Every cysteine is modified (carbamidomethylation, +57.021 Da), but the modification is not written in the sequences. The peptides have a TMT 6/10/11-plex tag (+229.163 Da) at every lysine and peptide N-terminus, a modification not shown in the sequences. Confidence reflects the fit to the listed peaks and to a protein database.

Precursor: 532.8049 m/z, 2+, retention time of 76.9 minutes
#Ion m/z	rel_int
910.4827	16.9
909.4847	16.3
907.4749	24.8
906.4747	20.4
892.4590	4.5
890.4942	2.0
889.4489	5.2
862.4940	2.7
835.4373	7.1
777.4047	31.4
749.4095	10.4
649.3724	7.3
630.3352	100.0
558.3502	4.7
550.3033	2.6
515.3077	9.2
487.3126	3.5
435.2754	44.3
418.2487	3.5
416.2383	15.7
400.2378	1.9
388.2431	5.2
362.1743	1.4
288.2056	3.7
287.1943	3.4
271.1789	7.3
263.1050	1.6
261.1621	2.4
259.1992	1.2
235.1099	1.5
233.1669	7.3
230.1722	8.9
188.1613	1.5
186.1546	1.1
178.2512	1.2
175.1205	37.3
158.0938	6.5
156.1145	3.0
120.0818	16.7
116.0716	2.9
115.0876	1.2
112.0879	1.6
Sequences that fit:
1. GEVDFIR, probability 99%
Mods: only the fixed ones | Precursor mass error: +8.2 ppm | Backbone bonds with an ion: 6 of 6 | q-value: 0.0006 | Source protein: Segregation and condensation protein B (scpB, B8FPL0) | Position in protein: 108-114 | Residues the ladder does not order: none
Peak labels:
- imm. R-NH3, 112.0879
- imm. F, 120.0818
- y1-NH3, 158.0938
- y1, 175.1205
- cleaved tag, 230.1722
- internal FI-CO, 233.1669
- internal DF-CO, 235.1099
- a1, 259.1992
- internal FI, 261.1621
- internal DF, 263.1050
- y2-NH3, 271.1789
- b1, 287.1943
- y2, 288.2056
- internal VDF, 362.1743
- a2, 388.2431
- b2, 416.2383
- y3-NH3, 418.2487
- y3, 435.2754
- a3, 487.3126
- b3, 515.3077
- y4, 550.3033
- b4, 630.3352
- y5, 649.3724
- a5, 749.4095
- b5, 777.4047
- a6, 862.4940
- b6, 890.4942

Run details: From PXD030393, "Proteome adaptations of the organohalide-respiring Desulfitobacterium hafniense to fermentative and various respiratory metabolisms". The material is from Desulfitobacterium hafniense DCB-2. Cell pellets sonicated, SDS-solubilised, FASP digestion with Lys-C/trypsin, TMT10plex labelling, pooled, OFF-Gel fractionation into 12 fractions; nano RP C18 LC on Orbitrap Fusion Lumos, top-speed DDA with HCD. The sample: strain: DCB-2; material: cells; extract: OFF-Gel peptide fraction; fraction: 01. Digestion: trypsin. Instrument: Orbitrap Fusion Lumos; fragmentation: HCD.